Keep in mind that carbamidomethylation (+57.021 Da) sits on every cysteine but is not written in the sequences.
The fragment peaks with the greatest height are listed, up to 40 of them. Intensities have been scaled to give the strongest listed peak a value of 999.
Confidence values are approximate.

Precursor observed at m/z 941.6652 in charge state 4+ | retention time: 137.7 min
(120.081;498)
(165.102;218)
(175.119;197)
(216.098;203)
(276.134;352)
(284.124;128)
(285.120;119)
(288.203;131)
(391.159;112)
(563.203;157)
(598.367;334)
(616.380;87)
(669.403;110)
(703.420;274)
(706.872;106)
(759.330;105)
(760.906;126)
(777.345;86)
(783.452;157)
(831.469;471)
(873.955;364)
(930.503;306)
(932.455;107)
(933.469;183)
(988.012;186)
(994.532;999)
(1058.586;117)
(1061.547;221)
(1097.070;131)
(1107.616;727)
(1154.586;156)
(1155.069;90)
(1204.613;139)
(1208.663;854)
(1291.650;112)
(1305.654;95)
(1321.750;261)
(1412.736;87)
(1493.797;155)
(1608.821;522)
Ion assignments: imm F 120.081, y(5) 598.367, y(8) 930.503, y(1) 175.119, y(7) 783.452, y(10) 1058.586, y(6) 669.403, y(14)++ 706.872, y(14) 1412.736
Best candidate: GVNFAEEPMQSDSEDGEEEEAAPADAGAFNAPVINR (confidence 0.60)
Measured neutral mass: 3762.632 Da
Likely interfering peptide: FQDGDLTLYQSNTILR [z=2] - b(2) 276.134, y(2) 288.203, y(5) 616.380, b(7) 777.345, y(7) 831.469, y(8) 994.532, y(9) 1107.616, y(10) 1208.663, y(11) 1321.750, y(13) 1493.797, y(14) 1608.821

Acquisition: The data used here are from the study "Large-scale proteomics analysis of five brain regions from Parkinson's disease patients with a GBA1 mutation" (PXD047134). The sample was prepared from Homo sapiens. Conditions of this sample: material: brain tissue; clinical group: idiopathic Parkinson's disease. Protease used: trypsin. Precursors were fragmented using HCD; instrument: Q Exactive HF.